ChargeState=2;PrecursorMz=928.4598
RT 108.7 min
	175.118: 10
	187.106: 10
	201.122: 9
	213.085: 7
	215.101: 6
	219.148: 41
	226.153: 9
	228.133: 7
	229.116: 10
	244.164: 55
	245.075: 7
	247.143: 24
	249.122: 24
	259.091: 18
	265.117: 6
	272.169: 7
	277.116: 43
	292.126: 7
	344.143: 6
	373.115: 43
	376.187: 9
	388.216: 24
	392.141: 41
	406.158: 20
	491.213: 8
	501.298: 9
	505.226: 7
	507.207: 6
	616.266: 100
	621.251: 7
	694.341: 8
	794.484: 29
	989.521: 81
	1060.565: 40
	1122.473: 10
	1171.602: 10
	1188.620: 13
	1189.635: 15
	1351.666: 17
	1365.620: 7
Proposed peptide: VFEEYQAPYIDLSGPK [near certain]
Modified residues: none; Theoretical neutral mass: 1854.9040 Da; Error: +0.6 ppm; Matched intensity: 58%; Backbone bonds with an ion: 9 of 15; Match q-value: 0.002; Observed mass: 1854.905 Da; Residues the ladder does not order: V1-F2, P8-D11, S13-G14, P15-K16
Ions assigned:
201.122 LS internal
219.148 a2
226.153 y2-H2O
229.116 ID internal
244.164 y2
247.143 b2
249.122 FE-CO internal
259.091 EE internal
277.116 FE internal
292.126 YQ internal
376.187 b3
388.216 y4
406.158 FEE internal
501.298 y5
505.226 b4
989.521 y9
1060.565 y10
1171.602 y11-NH3
1188.620 y11
1351.666 y12

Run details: Digested with trypsin. Instrument | Q Exactive.